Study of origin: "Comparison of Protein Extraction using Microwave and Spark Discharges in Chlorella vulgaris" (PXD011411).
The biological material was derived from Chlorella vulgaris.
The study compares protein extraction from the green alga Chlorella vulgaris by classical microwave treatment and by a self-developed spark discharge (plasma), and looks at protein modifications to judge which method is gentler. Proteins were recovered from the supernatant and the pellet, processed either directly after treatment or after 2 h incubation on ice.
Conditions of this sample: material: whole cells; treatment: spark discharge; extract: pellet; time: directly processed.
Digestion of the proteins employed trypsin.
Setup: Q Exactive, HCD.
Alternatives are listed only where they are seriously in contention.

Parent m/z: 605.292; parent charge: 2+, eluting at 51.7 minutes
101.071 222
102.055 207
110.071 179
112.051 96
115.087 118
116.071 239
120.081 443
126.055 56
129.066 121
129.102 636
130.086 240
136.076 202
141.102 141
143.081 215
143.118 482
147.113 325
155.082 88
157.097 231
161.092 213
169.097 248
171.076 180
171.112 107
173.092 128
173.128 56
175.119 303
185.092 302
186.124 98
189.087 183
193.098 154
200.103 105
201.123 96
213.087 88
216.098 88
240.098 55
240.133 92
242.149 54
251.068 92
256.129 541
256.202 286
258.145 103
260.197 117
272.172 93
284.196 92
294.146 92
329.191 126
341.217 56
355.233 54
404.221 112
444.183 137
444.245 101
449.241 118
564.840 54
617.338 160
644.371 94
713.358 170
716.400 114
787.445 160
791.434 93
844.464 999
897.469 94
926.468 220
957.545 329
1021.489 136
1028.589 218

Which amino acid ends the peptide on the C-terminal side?
Lysine (K)

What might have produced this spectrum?
STDDFNAAQLK
Assignment confidence: near certain, 99%

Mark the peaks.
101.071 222 Imm-Q
102.055 207 ?
110.071 179 ?
112.051 96 ?
115.087 118 ?
116.071 239 ?
120.081 443 Imm-F
126.055 56 ?
129.066 121 ?
129.102 636 y1-H2O
130.086 240 y1-NH3
136.076 202 ?
141.102 141 ?
143.081 215 ?
143.118 482 ?
147.113 325 y1
155.082 88 ?
157.097 231 ?
161.092 213 a2
169.097 248 ?
171.076 180 b2-H2O
171.112 107 ?
173.092 128 ?
173.128 56 ?
175.119 303 ?
185.092 302 ?
186.124 98 ?
189.087 183 b2
193.098 154 ?
200.103 105 ?
201.123 96 ?
213.087 88 ?
216.098 88 ?
240.098 55 ?
240.133 92 ?
242.149 54 ?
251.068 92 ?
256.129 541 ?
256.202 286 ?
258.145 103 ?
260.197 117 y2
272.172 93 ?
284.196 92 ?
294.146 92 ?
329.191 126 ?
341.217 56 ?
355.233 54 ?
404.221 112 ?
444.183 137 ?
444.245 101 ?
449.241 118 ?
564.840 54 ?
617.338 160 ?
644.371 94 y6
713.358 170 ?
716.400 114 ?
787.445 160 ?
791.434 93 y7
844.464 999 ?
897.469 94 ?
926.468 220 ?
957.545 329 ?
1021.489 136 y9
1028.589 218 ?

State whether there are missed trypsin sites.
Missed sites: 0.

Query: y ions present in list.
y1, y2, y6, y7 and y9.

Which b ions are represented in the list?
b2.

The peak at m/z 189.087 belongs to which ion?
The peak at m/z 189.087 belongs to b2, i.e. the first 2 residues (ST), charge 1+.